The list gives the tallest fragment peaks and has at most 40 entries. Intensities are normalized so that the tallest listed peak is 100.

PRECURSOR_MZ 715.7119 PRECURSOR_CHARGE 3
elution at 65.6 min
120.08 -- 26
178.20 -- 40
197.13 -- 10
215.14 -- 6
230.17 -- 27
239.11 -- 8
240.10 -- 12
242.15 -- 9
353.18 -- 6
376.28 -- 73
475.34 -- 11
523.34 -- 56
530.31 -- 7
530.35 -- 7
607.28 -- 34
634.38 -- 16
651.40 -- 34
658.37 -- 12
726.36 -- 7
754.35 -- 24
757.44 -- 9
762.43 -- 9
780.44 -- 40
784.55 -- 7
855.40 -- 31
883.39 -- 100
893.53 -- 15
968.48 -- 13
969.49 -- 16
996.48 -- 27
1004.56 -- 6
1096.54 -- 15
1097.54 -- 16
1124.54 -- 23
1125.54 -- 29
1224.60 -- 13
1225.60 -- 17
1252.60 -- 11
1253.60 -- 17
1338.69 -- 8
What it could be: {"RFSSEFELQQLEQFK[TMT6plex]": "confident"}
Matched intensity: 81% | Bond coverage: 10 of 14 | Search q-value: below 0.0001
Fragment matches:
376.28 → y1
523.34 → y2
651.40 → y3
780.44 → y4
893.53 → y5
607.28 → b5
754.35 → b6
883.39 → b7
996.48 → b8
1124.54 → b9
1252.60 → b10
634.38 → y3-NH3
762.43 → y4-H2O
1004.56 → y6-NH3
726.36 → a6
855.40 → a7
968.48 → a8
1096.54 → a9
1224.60 → a10
242.15 → LQ internal
120.08 → immonium F
230.17 → cleaved tag
1097.54 → a9 M+1
1125.54 → b9 M+1
1225.60 → a10 M+1
1253.60 → b10 M+1

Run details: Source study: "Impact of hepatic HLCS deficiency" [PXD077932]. Sample organism: Mus musculus. The proteins were cleaved with trypsin. For these measurements the instrument was Orbitrap Fusion Lumos and fragmentation was done by HCD.